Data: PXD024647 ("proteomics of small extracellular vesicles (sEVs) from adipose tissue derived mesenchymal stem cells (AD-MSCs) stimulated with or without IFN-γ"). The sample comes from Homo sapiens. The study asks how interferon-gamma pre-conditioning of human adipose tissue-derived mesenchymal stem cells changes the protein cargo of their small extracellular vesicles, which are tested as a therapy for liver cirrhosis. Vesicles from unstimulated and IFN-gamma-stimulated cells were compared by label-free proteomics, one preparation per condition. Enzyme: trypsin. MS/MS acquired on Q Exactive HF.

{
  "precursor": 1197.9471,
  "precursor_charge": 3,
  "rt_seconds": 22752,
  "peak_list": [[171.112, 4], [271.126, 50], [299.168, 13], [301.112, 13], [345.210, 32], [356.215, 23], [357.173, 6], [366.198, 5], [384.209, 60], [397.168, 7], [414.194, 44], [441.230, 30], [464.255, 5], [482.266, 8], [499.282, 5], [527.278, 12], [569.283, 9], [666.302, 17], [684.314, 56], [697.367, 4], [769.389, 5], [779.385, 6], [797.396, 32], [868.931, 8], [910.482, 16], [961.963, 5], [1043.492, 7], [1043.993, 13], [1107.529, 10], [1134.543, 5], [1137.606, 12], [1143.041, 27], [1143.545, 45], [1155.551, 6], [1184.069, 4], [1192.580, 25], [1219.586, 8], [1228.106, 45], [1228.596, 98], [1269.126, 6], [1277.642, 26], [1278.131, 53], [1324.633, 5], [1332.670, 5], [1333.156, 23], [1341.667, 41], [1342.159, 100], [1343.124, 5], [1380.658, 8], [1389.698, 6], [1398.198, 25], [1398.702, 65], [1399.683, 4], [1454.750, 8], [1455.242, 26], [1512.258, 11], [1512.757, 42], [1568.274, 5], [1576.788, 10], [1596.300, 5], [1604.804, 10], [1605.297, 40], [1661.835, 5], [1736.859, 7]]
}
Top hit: (fo)-LEIGQDLIQVAVAQYADTVRPEFYFNTHPTK
Est. probability: 85%
Molecular formula: C164H247N41O50
Monoisotopic mass: 3590.8045 Da
Precursor mass error: +4.2 ppm
Matched intensity: 75%
Backbone bonds with an ion: 19 of 30
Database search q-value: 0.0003
Protein match: Collagen alpha-3(VI) chain (COL6A3, P12111)
Location: 475-505
Organism: Homo sapiens
Residues the ladder does not order: L1-E2, A16-D17, T18-R20, P21-F25, N26-T27, P29-K31
Interpreted peaks:
171.112 int(IG)
271.126 b2
299.168 int(IGQ)
301.112 int(GQD)
345.210 y3
356.215 a3
357.173 int(QDL)
366.198 b3-18
384.209 b3
414.194 y7-17^2+
441.230 b4
464.255 y4-18
482.266 y4
569.283 b5
666.302 b6-18
684.314 b6
697.367 y6
779.385 b7-18
797.396 b7
868.931 y14^2+
910.482 b8
961.963 y16^2+
1043.492 y17^2+
1043.993 y17^2+ M+1
1107.529 y18^2+
1134.543 y19-17^2+
1137.606 b10
1143.041 y19^2+
1143.545 y19^2+ M+1
1184.069 y20-17^2+
1192.580 y20^2+
1219.586 y21-17^2+
1228.106 y21^2+
1269.126 y22-17^2+
1277.642 y22^2+
1332.670 y23-18^2+
1333.156 y23-17^2+
1341.667 y23^2+
1342.159 y23^2+ M+1
1380.658 y11
1389.698 y24-17^2+
1398.198 y24^2+
1398.702 y24^2+ M+1
1454.750 y25^2+
1512.258 y26^2+
1596.300 y28-17^2+
1604.804 y28^2+
1736.859 y14